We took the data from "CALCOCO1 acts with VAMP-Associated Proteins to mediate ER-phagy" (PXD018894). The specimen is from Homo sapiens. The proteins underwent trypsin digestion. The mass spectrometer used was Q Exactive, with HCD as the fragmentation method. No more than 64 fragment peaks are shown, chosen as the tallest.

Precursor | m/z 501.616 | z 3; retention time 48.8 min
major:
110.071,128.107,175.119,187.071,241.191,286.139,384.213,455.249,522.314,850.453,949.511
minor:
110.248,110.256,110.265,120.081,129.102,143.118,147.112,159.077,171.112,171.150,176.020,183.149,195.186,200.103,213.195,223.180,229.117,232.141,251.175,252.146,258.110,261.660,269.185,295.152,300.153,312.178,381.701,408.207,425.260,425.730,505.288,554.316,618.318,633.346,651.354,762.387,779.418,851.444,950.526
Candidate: [Acetyl]-ILDAVVAQEPLHR
Certainty: good
Monoisotopic mass: 1501.8253 Da
Bonds covered: 11 of 12
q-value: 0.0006
From protein: 116 kDa U5 small nuclear ribonucleoprotein component (EFTUD2, Q15029)
Position in protein: 791-803
Protein's organism: Homo sapiens
Peak annotations:
imm H: 110.07
a1: 128.11
int. AV-CO: 143.12
int. DA-CO: 159.08
int. AV: 171.11
y1: 175.12
int. DA: 187.07
int. AQ: 200.10
int. LD: 229.12
a2: 241.19
b2-H2O: 251.18
int. QE: 258.11
y4^2: 261.66
b2: 269.19
int. DAV: 286.14
y2-NH3: 295.15
int. LDA: 300.15
y2: 312.18
y6-NH3^2: 381.70
b3: 384.21
y3: 425.26
y7^2: 425.73
b4: 455.25
y4-NH3: 505.29
y4: 522.31
b5: 554.32
y5-H2O: 633.35
y5: 651.35
y6-NH3: 762.39
y6: 779.42
y7: 850.45
y8: 949.51